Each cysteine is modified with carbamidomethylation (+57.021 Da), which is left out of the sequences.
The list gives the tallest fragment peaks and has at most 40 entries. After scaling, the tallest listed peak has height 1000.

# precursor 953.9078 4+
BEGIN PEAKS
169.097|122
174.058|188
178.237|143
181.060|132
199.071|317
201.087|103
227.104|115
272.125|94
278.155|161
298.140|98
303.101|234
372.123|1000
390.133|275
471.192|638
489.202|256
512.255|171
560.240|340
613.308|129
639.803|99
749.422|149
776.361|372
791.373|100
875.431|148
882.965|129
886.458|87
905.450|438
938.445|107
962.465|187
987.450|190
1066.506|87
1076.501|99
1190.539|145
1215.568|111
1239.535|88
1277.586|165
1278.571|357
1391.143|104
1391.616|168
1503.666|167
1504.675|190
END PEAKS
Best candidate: (+42.01)-MESVAAESSPALENEHFQET(+79.97)PESNNSVYTSFMK, tentative; (+42.01)-MESVAAESS(+79.97)PALENEHFQETPESNNSVYTSFMK, speculative; (+42.01)-MESVAAES(+79.97)SPALENEHFQETPESNNSVYTSFMK, speculative
Positional isomers that this scan does not fully resolve.
From protein: 5'-AMP-activated protein kinase subunit gamma-1 (Prkag1, O54950)
Neutral mass: 3811.602 Da
Fragment ions (top candidate):
BEGIN PEAKS
169.097|122 "int. PA"
174.058|188 "b(1)+"
178.237|143 "unassigned"
181.060|132 "unassigned"
199.071|317 "unassigned"
201.087|103 "int. AE"
227.104|115 "int. PE"
272.125|94 "int. AAE"
278.155|161 "y(2)+"
298.140|98 "unassigned"
303.101|234 "b(2)+"
372.123|1000 "b(3)-H2O+"
390.133|275 "b(3)+"
471.192|638 "b(4)-H2O+"
489.202|256 "b(4)+"
512.255|171 "y(4)+"
560.240|340 "b(5)+"
613.308|129 "y(5)+"
639.803|99 "unassigned"
749.422|149 "unassigned"
776.361|372 "y(6)+"
791.373|100 "unassigned"
875.431|148 "y(7)+"
882.965|129 "unassigned"
886.458|87 "unassigned"
905.450|438 "unassigned"
938.445|107 "unassigned"
962.465|187 "y(8)+"
987.450|190 "unassigned"
1066.506|87 "unassigned"
1076.501|99 "y(9)+"
1190.539|145 "y(10)+"
1215.568|111 "b(12)+"
1239.535|88 "unassigned"
1277.586|165 "y(11)+"
1278.571|357 "unassigned"
1391.143|104 "y(24)-H3PO4++"
1391.616|168 "y(23)++"
1503.666|167 "y(13)+"
1504.675|190 "y(13)+ M+1"
END PEAKS

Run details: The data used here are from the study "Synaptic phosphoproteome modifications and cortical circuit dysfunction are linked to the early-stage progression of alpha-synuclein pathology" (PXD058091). This sample is of Mus musculus origin. Proteolysis was carried out with trypsin. The peptide ions were fragmented by HCD; the mass spectrometer was Orbitrap Fusion Lumos.